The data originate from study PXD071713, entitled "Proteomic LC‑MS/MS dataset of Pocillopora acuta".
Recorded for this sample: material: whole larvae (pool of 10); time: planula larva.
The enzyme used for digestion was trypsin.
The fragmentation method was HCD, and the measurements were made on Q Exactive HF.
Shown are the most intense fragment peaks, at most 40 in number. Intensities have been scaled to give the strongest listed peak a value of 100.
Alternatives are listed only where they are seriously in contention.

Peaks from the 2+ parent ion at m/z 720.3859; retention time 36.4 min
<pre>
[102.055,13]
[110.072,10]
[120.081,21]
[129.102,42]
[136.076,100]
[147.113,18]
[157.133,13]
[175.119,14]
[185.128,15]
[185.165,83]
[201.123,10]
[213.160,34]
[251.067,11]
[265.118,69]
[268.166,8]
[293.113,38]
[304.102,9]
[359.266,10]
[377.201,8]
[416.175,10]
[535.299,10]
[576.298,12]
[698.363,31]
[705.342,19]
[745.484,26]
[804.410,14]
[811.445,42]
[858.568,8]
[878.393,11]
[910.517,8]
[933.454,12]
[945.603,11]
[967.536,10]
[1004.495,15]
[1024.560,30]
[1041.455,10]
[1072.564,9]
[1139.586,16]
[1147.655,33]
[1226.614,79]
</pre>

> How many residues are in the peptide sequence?
Number of residues: 13.

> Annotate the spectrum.
- y1, 147.11
- y3, 359.27
- y7, 745.48
- y8, 858.57
- y9, 945.60
- y11, 1147.66
- b2, 293.11
- y1-H2O, 129.10
- a2, 265.12
- immonium E, 102.06
- immonium Y, 136.08

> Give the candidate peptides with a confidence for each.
{"YESDSISSLVIVK": 0.95}
Probably mixed in: VISDGGVIYFNVR [z=2] - y1 175.12, b2 213.16, y4 535.30, y5 698.36, y6 811.45, y7 910.52, y8 967.54, y9 1024.56, y10 1139.59, y11 1226.61